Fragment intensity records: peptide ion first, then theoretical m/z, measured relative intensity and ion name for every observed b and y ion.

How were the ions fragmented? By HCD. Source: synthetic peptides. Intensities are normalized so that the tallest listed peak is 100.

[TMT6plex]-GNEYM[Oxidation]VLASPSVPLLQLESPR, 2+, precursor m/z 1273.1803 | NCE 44
(175.119 21) (y1)
(272.172 26) (y2)
(287.192 22) (b1)
(359.204 32) (y3)
(401.235 41) (b2)
(488.246 7) (y4)
(530.277 100) (b3)
(601.330 7) (y5)
(693.341 83) (b4)
(729.389 5) (y6)
(840.376 15) (b5)
(939.444 8) (b6)
(955.557 3) (y8)
(1052.610 22) (y9)
(1123.566 3) (b8)
(1151.678 6) (y10)
(1238.710 2) (y11)
(1335.763 20) (y12)
(1422.795 9) (y13)
(1493.832 11) (y14)
(1606.916 6) (y15)
(1705.985 5) (y16)

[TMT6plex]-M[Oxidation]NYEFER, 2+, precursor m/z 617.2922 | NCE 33
(175.119 100) (y1)
(304.162 5) (y2)
(377.206 6) (b1)
(451.230 44) (y3)
(491.249 5) (b2)
(580.273 5) (y4)
(654.312 7) (b3)
(743.336 5) (y5)
(783.354 26) (b4)
(857.379 20) (y6)
(930.423 9) (b5)
(1059.465 11) (b6)

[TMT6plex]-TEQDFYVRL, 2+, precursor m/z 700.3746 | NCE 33
(288.203 4) (y2)
(331.218 9) (b1)
(387.271 4) (y3)
(460.260 16) (b2)
(550.335 4) (y4)
(588.319 6) (b3)
(634.827 40) (b8^2)
(697.403 78) (y5)
(703.346 100) (b4)
(812.430 5) (y6)
(850.414 29) (b5)
(940.489 11) (y7)
(1013.478 24) (b6)
(1069.531 8) (y8)
(1112.546 11) (b7)

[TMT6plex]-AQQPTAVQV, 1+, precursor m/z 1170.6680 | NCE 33
(246.145 3) (y2)
(301.207 16) (b1)
(429.266 49) (b2)
(557.324 100) (b3)
(614.351 14) (y6)
(654.377 6) (b4)
(742.409 2) (y7)
(755.425 27) (b5)
(826.462 55) (b6)
(925.530 49) (b7)
(1053.589 18) (b8)

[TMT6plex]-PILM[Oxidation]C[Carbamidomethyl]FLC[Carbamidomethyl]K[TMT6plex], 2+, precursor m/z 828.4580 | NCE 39
(327.223 2) (b1)
(376.276 11) (y1)
(440.307 21) (b2)
(536.306 12) (y2)
(553.391 15) (b3)
(649.390 6) (y3)
(700.427 1) (b4)
(796.459 100) (y4)
(956.490 6) (y5)
(1216.609 1) (y7)

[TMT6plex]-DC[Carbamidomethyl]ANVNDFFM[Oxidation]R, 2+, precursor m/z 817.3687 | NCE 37
(175.119 68) (y1)
(345.197 67) (b1)
(505.228 43) (b2)
(576.265 39) (b3)
(616.291 7) (y4)
(690.308 100) (b4)
(789.376 41) (b5)
(903.419 19) (b6)
(1018.446 97) (b7)
(1165.515 19) (b8)
(1312.583 6) (b9)

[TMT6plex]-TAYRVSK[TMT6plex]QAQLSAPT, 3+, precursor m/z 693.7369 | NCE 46
(120.066 3) (y1)
(217.118 100) (y2)
(288.155 3) (y3)
(331.218 12) (b1)
(361.213 6) (b4^2)
(402.255 15) (b2)
(565.318 9) (b3)
(632.893 5) (b7^2)
(687.367 5) (y7)
(696.922 10) (b8^2)
(721.419 3) (b4)
(732.440 10) (b9^2)
(796.470 11) (b10^2)
(820.488 1) (b5)
(853.012 2) (b11^2)
(907.520 3) (b6)
(1677.948 1) (y13)

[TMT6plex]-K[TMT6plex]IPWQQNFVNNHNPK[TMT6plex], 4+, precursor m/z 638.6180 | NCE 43
(237.168 3) (y2^2)
(294.218 20) (b1^2)
(350.760 26) (b2^2)
(362.719 2) (y4^2)
(376.276 44) (y1)
(399.286 3) (b3^2)
(473.328 100) (y2)
(492.326 20) (b4^2)
(556.355 26) (b5^2)
(587.371 5) (y3)
(587.428 17) (b1)
(620.384 24) (b6^2)
(677.406 41) (b7^2)
(700.512 12) (b2)
(724.430 2) (y4)
(750.940 12) (b8^2)
(800.474 3) (b9^2)
(857.496 3) (b10^2)
(983.644 2) (b4)
(1111.703 2) (b5)

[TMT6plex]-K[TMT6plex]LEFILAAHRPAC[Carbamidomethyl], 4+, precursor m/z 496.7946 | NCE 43
(179.048 11) (y1)
(294.218 4) (b1^2)
(320.653 9) (y5^2)
(347.138 8) (y3)
(350.760 8) (b2^2)
(356.171 3) (y6^2)
(415.281 100) (b3^2)
(488.815 88) (b4^2)
(503.239 11) (y4)
(545.357 38) (b5^2)
(601.899 15) (b6^2)
(637.418 4) (b7^2)
(640.298 13) (y5)
(711.336 16) (y6)
(782.373 22) (y7)
(829.555 5) (b3)
(895.457 7) (y8)
(976.623 6) (b4)
(1008.541 3) (y9)

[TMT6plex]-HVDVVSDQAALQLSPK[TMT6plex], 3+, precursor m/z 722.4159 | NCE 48
(233.652 1) (b2^2)
(237.168 4) (y2^2)
(291.166 42) (b3^2)
(340.700 37) (b4^2)
(367.229 37) (b1)
(376.276 41) (y1)
(390.234 11) (b5^2)
(433.750 7) (b6^2)
(466.298 16) (b2)
(473.328 71) (y2)
(491.264 12) (b7^2)
(555.293 6) (b8^2)
(560.361 26) (y3)
(581.324 100) (b3)
(590.812 6) (b9^2)
(673.445 10) (y4)
(680.393 67) (b4)
(779.461 32) (b5)
(801.503 2) (y5)
(866.493 5) (b6)
(981.520 19) (b7)
(1109.579 4) (b8)
(1180.616 2) (b9)
(1251.653 2) (b10)

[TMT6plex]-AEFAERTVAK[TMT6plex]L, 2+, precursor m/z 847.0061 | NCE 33
(301.207 19) (b1)
(430.250 28) (b2)
(458.811 25) (y6^2)
(489.360 19) (y2)
(558.851 4) (y8^2)
(560.397 14) (y3)
(567.311 3) (b8^2)
(577.318 8) (b3)
(632.385 74) (y9^2)
(648.355 10) (b4)
(659.465 9) (y4)
(696.906 6) (y10^2)
(777.398 25) (b5)
(781.459 100) (b10^2)
(916.614 22) (y6)
(933.499 11) (b6)
(1204.652 6) (b9)
(1263.762 11) (y9)
(1392.805 9) (y10)

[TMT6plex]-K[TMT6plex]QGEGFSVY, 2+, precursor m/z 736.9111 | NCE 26
(182.081 3) (y1)
(281.150 3) (y2)
(451.279 19) (b4^2)
(479.790 7) (b5^2)
(553.324 28) (b6^2)
(587.428 5) (b1)
(596.840 85) (b7^2)
(646.374 100) (b8^2)
(715.487 2) (b2)
(772.508 1) (b3)
(886.394 1) (y8)
(901.551 3) (b4)
(958.572 2) (b5)
(1105.641 4) (b6)
(1192.673 3) (b7)

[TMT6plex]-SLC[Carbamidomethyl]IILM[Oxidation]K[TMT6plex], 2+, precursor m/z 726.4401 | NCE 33
(317.202 81) (b1)
(376.276 62) (y1)
(430.286 60) (b2)
(523.311 28) (y2)
(590.317 93) (b3)
(636.395 41) (y3)
(703.401 100) (b4)
(749.479 25) (y4)
(816.485 89) (b5)
(862.563 11) (y5)
(929.569 49) (b6)
(1022.594 11) (y6)
(1076.604 6) (b7)
(1135.678 7) (y7)